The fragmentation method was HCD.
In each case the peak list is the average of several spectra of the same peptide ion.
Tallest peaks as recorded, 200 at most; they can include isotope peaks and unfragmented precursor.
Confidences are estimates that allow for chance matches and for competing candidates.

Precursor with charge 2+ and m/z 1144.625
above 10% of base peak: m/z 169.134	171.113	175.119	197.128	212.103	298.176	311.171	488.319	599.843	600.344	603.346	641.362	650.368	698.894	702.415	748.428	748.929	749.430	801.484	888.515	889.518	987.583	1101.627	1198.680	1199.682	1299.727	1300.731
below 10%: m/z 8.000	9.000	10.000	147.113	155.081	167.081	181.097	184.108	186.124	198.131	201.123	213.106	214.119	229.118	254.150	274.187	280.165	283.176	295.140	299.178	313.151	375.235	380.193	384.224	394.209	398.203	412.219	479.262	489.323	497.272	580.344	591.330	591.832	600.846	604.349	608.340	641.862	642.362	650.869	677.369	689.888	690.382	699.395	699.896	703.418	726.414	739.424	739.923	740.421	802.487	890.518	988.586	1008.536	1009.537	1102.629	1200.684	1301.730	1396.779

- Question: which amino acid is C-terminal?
  Arginine (R).

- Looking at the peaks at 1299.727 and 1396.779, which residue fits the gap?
  The spacing comes out at 97.052. That corresponds to proline (P), residue mass 97.053.

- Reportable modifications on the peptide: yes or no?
  Yes, the following: oxidation on M4.

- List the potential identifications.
  LTGM(ox)AFRVPTPNVSVVDLTVR
ID confidence: almost certain

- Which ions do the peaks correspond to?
  y1	175.119
int PN-CO	184.108
int NV-CO	186.124
b2-H2O	197.128
b2-H2O iso1	198.131
int TV	201.123
int PN	212.103
int PN iso1	213.106
int NV	214.119
int DL	229.118
b3-H2O	254.150
y2	274.187
int VPT-H2O	280.165
int TPN-H2O	295.140
int VPT	298.176
int VPT iso1	299.178
int PNV	311.171
int TPN	313.151
y3	375.235
int PNVS	398.203
int TPNV	412.219
y4	488.319
y4 iso1	489.323
int PNVSV	497.272
y11-NH3^2+	591.330
y11-NH3^2+ iso1	591.832
y11^2+	599.843
y11^2+ iso1	600.344
y11^2+ iso2	600.846
y5	603.346
y5 iso1	604.349
y12-H2O^2+	641.362
y12-H2O^2+ iso1	641.862
y12-H2O^2+ iso2	642.362
y12^2+	650.368
y12^2+ iso1	650.869
y13-H2O^2+	689.888
y13-NH3^2+	690.382
y13^2+	698.894
y13^2+ iso1	699.395
y13^2+ iso2	699.896
y6	702.415
y6 iso1	703.418
y14-H2O^2+	739.424
y14-H2O^2+ iso1	739.923
y14-H2O^2+ iso2	740.421
y14^2+	748.428
y14^2+ iso1	748.929
y14^2+ iso2	749.430
y7	801.484
y7 iso1	802.487
y8	888.515
y8 iso1	889.518
y8 iso2	890.518
y9	987.583
y9 iso1	988.586
y10	1101.627
y10 iso1	1102.629
y11	1198.680
y11 iso1	1199.682
y11 iso2	1200.684
y12	1299.727
y12 iso1	1300.731
y12 iso2	1301.730
y13	1396.779